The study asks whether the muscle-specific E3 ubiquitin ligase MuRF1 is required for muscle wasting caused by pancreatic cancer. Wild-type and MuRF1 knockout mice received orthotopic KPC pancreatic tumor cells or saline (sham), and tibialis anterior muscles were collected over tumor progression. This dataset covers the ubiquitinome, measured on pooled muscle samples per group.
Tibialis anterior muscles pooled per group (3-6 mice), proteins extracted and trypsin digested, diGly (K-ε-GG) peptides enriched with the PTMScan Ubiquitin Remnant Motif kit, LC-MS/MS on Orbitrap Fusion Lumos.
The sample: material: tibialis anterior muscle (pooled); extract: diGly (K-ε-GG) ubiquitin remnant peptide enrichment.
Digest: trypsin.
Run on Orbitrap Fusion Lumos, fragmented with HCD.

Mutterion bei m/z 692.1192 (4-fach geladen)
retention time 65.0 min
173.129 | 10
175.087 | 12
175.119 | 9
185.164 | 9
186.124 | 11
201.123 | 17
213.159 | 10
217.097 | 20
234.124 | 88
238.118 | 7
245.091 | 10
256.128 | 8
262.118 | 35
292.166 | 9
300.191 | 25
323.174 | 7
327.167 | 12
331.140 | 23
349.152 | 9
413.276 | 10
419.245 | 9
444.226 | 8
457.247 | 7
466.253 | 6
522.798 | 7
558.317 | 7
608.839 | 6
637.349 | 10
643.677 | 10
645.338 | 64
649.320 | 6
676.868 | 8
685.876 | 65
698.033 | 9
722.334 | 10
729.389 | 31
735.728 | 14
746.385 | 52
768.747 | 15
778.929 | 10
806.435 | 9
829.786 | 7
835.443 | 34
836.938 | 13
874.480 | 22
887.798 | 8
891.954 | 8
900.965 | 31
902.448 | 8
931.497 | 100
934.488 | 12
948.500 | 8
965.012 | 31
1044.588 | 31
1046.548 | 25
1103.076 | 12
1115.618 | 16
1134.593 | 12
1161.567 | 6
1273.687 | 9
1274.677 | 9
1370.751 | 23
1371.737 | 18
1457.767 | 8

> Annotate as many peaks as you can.
175.119 y1; 419.245 y3; 645.338 y5; 323.174 y5 2+; 746.385 y6; 874.480 y7; 292.166 y7 3+; 931.497 y8; 466.253 y8 2+; 1044.588 y9; 522.798 y9 2+; 1115.618 y10; 558.317 y10 2+; 608.839 y11 2+; 1273.687 y12; 637.349 y12 2+; 1370.751 y13; 685.876 y13 2+; 1457.767 y14; 729.389 y14 2+; 778.929 y15 2+; 900.965 y17 2+; 965.012 y18 2+; 643.677 y18 3+; 1046.548 y19 2+; 698.033 y19 3+; 1103.076 y20 2+; 735.728 y20 3+; 768.747 y21 3+; 806.435 y22 3+; 835.443 y23 3+; 262.118 b2; 349.152 b3; 457.247 y8-H2O 2+; 676.868 y13-H2O 2+; 891.954 y17-H2O 2+; 245.091 b2-NH3; 331.140 b3-H2O; 444.226 b4-H2O; 948.500 b8-NH3; 234.124 a2; 173.129 internal-SL-CO; 185.164 internal-LV-CO; 186.124 internal-GK; 201.123 internal-SL; 213.159 internal-LV; 238.118 internal-PGT-H2O; 256.128 internal-PGT; 300.191 internal-SLV; 327.167 internal-PGTA; 413.276 internal-SLVL

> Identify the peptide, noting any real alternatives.
NFSLVLYKEDVSPGTAIGKTPEMLR 0.99

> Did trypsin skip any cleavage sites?
Missed cleavage count: 2; located after K8 and K19.

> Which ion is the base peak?
mz=931.497; ion=y8; description=the last 8 residues (GKTPEMLR), charge 1+